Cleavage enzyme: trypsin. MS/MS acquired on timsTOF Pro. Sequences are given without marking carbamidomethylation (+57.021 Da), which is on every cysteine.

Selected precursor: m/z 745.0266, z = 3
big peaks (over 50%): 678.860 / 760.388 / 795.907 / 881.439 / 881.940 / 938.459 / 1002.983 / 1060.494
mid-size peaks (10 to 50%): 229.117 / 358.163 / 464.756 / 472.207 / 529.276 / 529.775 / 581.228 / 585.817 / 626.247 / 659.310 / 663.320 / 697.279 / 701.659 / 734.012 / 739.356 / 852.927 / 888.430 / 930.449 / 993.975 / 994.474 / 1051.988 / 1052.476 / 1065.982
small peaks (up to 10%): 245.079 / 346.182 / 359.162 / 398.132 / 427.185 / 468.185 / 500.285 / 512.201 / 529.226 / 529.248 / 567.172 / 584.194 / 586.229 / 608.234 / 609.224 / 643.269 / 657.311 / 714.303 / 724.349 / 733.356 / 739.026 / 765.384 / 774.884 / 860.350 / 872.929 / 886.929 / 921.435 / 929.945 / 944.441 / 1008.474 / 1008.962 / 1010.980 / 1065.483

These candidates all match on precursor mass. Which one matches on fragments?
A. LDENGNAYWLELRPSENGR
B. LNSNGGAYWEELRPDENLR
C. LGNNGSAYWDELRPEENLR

Which one? A, LDENGNAYWLELRPSENGR.

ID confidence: confident
What each peak is: b(2) (229.12); int DE (245.08); y(3) (346.18); b(3) (358.16); y(8)^2 (464.76); b(4) (472.21); b(5)-17 (512.20); b(5) (529.23); y(9)^2 (529.28); y(9)^2 iso1 (529.78); y(10)^2 (585.82); b(6)-17 (626.25); b(6) (643.27); y(6) (659.31); y(11)^2 (678.86); b(7)-17 (697.28); b(7) (714.30); precursor-18^3 (739.03); precursor-17^3 (739.36); y(12)^2 (760.39); y(13)^2 (795.91); y(14)^2 (852.93); b(8)-17 (860.35); y(15)-17^2 (872.93); y(15)^2 (881.44); y(15)^2 iso1 (881.94); y(16)-17^2 (929.95); y(16)-17^2 iso1 (930.45); y(16)^2 (938.46); b(16)^2 (944.44); y(17)-18^2 (993.98); y(17)-17^2 (994.47); y(17)^2 (1002.98); y(18)-17^2 (1051.99); y(18)^2 (1060.49)